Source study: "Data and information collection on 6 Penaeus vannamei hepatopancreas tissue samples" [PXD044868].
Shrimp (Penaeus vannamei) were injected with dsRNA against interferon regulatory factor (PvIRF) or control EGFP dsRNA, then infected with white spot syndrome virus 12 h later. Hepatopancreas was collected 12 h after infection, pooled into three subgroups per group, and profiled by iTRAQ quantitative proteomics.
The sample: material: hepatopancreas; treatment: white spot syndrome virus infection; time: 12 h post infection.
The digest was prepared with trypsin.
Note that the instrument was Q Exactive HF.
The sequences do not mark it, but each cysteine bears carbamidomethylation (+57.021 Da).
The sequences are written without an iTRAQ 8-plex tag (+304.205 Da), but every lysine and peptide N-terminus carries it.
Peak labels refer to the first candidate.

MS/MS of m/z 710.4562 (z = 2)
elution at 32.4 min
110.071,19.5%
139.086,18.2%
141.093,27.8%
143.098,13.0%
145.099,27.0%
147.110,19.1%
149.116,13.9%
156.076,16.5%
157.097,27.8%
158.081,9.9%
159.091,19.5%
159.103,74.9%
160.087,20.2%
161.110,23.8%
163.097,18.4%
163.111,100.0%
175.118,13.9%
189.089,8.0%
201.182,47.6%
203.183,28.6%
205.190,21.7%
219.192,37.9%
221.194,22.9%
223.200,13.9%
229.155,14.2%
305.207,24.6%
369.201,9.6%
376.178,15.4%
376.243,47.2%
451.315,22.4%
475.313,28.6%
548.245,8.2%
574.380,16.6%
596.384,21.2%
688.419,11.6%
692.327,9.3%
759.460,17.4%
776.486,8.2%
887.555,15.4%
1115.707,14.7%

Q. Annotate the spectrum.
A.
- 229.155: y2
- 305.207: whole tag
- 376.243: b1
- 475.313: b2
- 574.380: b3
- 596.384: b6^2
- 688.419: b4
- 759.460: b5

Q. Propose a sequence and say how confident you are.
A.
* AVVNAKPL: confident

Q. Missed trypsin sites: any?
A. Missed sites: 0.

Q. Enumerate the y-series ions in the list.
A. y2.